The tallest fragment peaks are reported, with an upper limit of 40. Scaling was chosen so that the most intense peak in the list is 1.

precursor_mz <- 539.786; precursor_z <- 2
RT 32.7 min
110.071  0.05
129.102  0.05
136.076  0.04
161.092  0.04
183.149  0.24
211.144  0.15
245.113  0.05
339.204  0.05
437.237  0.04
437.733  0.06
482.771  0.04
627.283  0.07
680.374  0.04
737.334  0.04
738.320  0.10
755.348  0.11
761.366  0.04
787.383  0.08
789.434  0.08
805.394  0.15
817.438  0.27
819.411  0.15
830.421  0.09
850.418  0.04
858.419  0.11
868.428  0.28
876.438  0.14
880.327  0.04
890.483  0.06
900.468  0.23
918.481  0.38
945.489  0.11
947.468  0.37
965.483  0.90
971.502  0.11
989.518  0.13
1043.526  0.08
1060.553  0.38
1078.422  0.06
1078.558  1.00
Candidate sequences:
1. LPLQNNHTAA - 0.99
Mods: none
Share of listed intensity explained: 58%
Protein: Retinoblastoma-associated protein (RB1, P06400)
Measured neutral mass: 1077.557 Da
Order not shown by the fragments: none
Peak identities: 965.48 y9, 918.48 b8, 947.47 y9-18, 868.43 y8, 817.44 b7, 183.15 a2, 900.47 b8-18, 211.14 b2, 989.52 b9, 755.35 y7, 971.50 b9-18, 738.32 y7-17, 789.43 a7, 627.28 y6, 890.48 a8, 110.07 imm. H, 339.20 internal PLQ, 850.42 y8-18, 737.33 y7-18, 161.09 y2, 680.37 b6

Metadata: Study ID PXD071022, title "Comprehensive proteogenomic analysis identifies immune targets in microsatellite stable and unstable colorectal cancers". Species: Homo sapiens. Sample conditions: material: primary tumor tissue (colon); clinical group: colorectal adenocarcinoma; extract: HLA class I peptides (W6/32 immunoprecipitation). The peptides went into the measurement without being digested by a protease. The mass spectrometer used for acquisition was Orbitrap Ascend.